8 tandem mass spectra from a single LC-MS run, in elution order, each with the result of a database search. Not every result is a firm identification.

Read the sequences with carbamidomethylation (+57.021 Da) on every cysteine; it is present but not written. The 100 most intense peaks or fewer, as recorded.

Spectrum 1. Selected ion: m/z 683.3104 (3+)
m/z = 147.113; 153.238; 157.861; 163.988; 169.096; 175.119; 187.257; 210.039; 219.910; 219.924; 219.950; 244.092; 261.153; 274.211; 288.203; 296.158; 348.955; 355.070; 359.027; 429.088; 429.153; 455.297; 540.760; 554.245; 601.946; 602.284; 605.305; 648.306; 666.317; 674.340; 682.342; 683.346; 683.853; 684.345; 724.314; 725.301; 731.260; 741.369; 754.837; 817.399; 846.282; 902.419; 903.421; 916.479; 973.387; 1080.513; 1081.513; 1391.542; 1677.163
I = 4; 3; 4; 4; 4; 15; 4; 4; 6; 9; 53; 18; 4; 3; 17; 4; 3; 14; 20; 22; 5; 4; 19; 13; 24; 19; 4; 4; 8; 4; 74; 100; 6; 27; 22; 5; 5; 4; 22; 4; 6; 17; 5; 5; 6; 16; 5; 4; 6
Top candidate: DQPPTPSEDPNQHSQQGGK selected as M+1
Probability correct: 0.90
Fragment ions: 601.946: y17(3+), 754.837: y14(2+), 602.284: y17(3+)+i, 540.760: y10(2+), 244.092: b2, 902.419: y17(2+), 1080.513: y10, 1081.513: y10+i, 147.113: y1, 296.158: int(PPT), 261.153: y3, 741.369: y7

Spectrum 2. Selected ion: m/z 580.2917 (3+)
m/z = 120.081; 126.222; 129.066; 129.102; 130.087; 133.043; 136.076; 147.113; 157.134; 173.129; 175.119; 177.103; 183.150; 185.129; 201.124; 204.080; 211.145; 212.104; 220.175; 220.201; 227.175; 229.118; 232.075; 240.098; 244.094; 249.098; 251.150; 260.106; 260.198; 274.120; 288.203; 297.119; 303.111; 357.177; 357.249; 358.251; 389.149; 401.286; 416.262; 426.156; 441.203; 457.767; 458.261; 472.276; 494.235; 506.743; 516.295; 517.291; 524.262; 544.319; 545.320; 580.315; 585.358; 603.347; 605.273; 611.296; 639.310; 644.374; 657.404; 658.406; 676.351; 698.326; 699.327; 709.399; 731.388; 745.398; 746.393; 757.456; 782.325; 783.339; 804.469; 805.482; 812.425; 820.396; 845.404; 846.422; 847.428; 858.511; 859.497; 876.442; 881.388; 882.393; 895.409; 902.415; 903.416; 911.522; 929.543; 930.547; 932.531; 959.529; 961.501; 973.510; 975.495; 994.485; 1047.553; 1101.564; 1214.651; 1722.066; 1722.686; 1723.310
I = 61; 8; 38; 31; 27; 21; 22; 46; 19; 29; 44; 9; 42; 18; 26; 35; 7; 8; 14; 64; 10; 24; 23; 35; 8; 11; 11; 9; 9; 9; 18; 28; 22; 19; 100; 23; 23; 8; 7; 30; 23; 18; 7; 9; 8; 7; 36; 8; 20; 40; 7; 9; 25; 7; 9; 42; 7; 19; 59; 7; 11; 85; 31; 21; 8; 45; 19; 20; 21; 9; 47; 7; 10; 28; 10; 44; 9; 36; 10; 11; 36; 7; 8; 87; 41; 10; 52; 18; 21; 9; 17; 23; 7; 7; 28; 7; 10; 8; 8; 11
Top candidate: unidentified

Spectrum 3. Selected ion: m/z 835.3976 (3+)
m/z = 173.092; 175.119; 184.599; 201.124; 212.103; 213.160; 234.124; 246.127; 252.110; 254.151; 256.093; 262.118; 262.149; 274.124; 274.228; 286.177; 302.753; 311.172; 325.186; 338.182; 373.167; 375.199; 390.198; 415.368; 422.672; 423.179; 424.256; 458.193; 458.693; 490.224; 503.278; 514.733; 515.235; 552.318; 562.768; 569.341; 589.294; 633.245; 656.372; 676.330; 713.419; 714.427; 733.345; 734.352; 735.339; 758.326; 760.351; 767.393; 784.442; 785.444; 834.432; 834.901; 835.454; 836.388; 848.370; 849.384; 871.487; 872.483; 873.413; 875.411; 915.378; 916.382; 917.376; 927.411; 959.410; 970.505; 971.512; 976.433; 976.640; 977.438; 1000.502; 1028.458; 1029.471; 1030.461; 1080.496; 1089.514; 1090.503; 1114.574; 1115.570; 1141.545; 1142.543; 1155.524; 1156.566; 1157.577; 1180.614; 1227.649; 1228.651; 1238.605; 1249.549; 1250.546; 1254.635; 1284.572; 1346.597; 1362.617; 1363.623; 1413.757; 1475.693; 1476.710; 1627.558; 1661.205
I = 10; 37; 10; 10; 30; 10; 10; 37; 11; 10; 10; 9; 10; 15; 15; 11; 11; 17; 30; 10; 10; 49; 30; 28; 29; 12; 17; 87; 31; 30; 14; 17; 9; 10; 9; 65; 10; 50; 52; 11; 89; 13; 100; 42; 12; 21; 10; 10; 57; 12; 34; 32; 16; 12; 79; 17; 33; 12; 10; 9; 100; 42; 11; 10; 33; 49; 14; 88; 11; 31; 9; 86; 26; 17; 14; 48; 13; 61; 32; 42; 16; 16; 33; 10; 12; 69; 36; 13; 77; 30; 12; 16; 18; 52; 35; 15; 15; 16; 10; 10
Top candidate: HYMSNPNAIILCIQDGSVDAER selected as M+1
Probability correct: 0.99
Fragment ions: 915.378: b8, 733.345: y7, 976.433: y9, 458.193: b8(2+), 1028.458: b9, 848.370: y8, 1249.549: y11, 1362.617: y12, 633.245: b5, 375.199: y3, 1089.514: y10, 734.352: y7+i, 1141.545: b10, 916.382: b8+i, 175.119: y1, 246.127: int(LC-CO), 1363.623: y12+i, 959.410: y9-NH3, 977.438: y9+i, 458.693: b8(2+)+i, 212.103: int(NP), 490.224: y4, 1250.546: y11+i, 422.672: b7(2+), 514.733: b9(2+), 1142.543: b10+i, 274.124: int(LC), 1475.693: y13, 1254.635: b11, 676.330: y6, 589.294: y5, 562.768: b10-NH3(2+), 515.235: b9(2+)+i

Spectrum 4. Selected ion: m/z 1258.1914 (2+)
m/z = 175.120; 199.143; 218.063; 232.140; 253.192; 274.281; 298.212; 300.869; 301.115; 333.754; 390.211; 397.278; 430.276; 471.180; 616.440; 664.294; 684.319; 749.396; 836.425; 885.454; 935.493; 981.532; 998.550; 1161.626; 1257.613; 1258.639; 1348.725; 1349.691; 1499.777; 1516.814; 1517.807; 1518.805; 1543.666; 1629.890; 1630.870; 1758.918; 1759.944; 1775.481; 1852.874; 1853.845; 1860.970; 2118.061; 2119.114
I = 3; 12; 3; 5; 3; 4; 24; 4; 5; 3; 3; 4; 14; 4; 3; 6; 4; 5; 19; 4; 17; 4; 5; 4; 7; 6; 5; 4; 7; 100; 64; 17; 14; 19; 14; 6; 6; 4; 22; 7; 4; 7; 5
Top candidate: VVVVSGNTELPANSLVVSGFDVVGR selected as M+1
Probability correct: 0.99
Fragment ions: 1516.814: y15, 1517.807: y15+i, 298.212: b3, 836.425: y8, 1629.890: y16, 935.493: y9, 1518.805: y15+2i, 430.276: y4, 199.143: b2, 2118.061: y21, 1499.777: y15-NH3, 1758.918: y17, 749.396: y7, 1348.725: y13, 998.550: b10, 232.140: y2, 885.454: b9, 1349.691: b14-H2O, 397.278: b4, 981.532: b10-NH3, 175.120: y1

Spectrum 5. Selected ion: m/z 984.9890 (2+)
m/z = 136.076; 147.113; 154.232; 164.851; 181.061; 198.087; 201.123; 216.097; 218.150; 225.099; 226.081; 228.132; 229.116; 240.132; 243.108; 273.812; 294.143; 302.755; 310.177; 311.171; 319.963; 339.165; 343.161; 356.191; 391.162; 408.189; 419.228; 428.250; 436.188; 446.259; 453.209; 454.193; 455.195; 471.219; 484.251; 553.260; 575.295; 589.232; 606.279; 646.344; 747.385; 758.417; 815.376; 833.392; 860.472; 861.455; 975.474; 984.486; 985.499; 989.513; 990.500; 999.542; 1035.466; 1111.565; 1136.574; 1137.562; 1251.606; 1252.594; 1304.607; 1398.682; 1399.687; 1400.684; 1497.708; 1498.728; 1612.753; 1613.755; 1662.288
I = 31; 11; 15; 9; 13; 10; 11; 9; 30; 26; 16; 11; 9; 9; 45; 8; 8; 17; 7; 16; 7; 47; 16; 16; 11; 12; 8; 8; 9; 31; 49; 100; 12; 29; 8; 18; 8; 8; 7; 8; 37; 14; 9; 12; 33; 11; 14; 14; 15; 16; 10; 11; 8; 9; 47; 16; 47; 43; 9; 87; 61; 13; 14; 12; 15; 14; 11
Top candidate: QNLDVFDFELTAEEVAK selected as M+1
Probability correct: 0.99
Fragment ions: 454.193: b4-NH3, 1398.682: y12, 1399.687: y12+i, 453.209: b4-H2O, 1136.574: y10, 1251.606: y11, 339.165: b3-NH3, 243.108: b2, 747.385: y7, 860.472: y8, 446.259: y4, 218.150: y2, 471.219: b4, 225.099: b2-H2O, 553.260: b5-NH3, 356.191: b3, 989.513: y9, 226.081: b2-NH3, 343.161: int(NLD), 1612.753: y14, 975.474: precursor-H2O(2+), 1613.755: y14+i, 984.486: precursor(2+), 1400.684: y12+2i, 455.195: b4-NH3+i, 228.132: int(NL), 147.113: y1, 201.123: y2-NH3, 1304.607: b11-H2O, 229.116: int(LD), 646.344: y6, 575.295: y5, 428.250: y4-H2O

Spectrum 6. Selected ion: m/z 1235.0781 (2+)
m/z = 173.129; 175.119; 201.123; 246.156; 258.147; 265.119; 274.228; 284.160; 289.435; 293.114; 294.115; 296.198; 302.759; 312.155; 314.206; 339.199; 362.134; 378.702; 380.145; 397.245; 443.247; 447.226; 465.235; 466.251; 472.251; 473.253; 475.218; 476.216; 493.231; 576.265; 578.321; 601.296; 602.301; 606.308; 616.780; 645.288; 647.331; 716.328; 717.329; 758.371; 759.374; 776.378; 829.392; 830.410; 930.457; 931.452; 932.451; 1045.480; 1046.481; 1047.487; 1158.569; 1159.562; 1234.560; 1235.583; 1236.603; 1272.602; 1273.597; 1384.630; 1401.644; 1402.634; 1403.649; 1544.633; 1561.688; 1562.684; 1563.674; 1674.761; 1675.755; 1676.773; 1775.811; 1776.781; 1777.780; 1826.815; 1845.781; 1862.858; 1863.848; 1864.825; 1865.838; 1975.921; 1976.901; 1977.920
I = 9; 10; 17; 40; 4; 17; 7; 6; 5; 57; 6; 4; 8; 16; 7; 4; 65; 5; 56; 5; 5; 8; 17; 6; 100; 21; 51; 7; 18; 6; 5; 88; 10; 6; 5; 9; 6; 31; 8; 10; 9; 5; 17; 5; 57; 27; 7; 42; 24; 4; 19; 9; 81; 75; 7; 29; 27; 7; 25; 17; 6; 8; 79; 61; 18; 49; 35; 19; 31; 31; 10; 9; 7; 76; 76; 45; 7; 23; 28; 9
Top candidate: YESIISTLCENLDTLDEPEAR selected as M+1
Probability correct: 0.99
Fragment ions: 472.251: y4, 601.296: y5, 1561.688: y13, 1863.848: y16+i, 1862.858: y16, 362.134: b3-H2O, 1562.684: y13+i, 293.114: b2, 930.457: y8, 380.145: b3, 475.218: b4-H2O, 1674.761: y14, 1045.480: y9, 246.156: y2, 1675.755: y14+i, 1775.811: y15, 716.328: y6, 1272.602: y11, 931.452: y8+i, 1273.597: y11+i, 1401.644: y12, 1046.481: y9+i, 1975.921: y17, 473.253: y4+i, 1158.569: y10, 1563.674: y13+2i, 493.231: b4, 201.123: int(SI), 465.235: a4, 829.392: y7, 265.119: a2, 602.301: y5+i, 175.119: y1, 173.129: int(SI-CO), 1159.562: y10+i, 717.329: y6+i, 1544.633: y13-NH3, 1845.781: y16-NH3, 314.206: int(SII), 1384.630: y12-NH3, 476.216: b4-H2O+i, 932.451: y8+2i, 606.308: b5, 294.115: b2+i, 578.321: a5, 776.378: b7-H2O, 443.247: int(ESII), 1047.487: y9+2i, 296.198: int(SII-H2O)

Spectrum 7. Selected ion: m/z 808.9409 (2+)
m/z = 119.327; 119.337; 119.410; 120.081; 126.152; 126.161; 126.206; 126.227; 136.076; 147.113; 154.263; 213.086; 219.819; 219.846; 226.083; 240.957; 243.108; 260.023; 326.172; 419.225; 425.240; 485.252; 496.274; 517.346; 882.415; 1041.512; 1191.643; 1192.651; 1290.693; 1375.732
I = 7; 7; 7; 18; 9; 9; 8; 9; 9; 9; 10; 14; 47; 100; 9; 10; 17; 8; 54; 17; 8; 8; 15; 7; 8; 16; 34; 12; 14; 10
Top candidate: DPIVAQFAELISQGK selected as M+1
Probability correct: 0.90
Fragment ions: 326.172: b3, 1191.643: y11, 120.081: F immonium, 419.225: y4, 496.274: b5, 1290.693: y12, 213.086: b2, 1192.651: y11+i, 147.113: y1, 425.240: b4

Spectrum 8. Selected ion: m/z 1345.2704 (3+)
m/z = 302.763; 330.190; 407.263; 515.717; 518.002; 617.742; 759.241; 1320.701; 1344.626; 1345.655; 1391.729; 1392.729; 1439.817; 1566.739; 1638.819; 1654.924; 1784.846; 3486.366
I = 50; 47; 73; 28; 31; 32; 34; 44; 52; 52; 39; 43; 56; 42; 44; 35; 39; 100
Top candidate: HPLPPQLFN[Deamidated]DDEYCGDYDAFDMANEIDTLEVFLK selected as M+1
Probability correct: 0.25
Other candidates: HPLPPQLFNDDEYCGDYDAFDMANEIDTLEVFLK selected as M+2 0.25; HPLPPQ[Deamidated]LFNDDEYCGDYDAFDMANEIDTLEVFLK selected as M+1 0.05
Either deamidation, or the instrument picked a heavier isotope.
Fragment ions (top candidate): 407.263: y3, 330.190: b3-H2O, 1320.701: y11, 1392.729: y12+i, 1784.846: y15, 1391.729: y12

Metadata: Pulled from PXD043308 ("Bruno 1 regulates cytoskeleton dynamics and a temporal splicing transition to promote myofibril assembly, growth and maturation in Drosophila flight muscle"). Organism(s): Drosophila melanogaster. Recorded for this sample: material: flight muscle. The peptides result from digestion with trypsin. Setup: Q Exactive HF, HCD.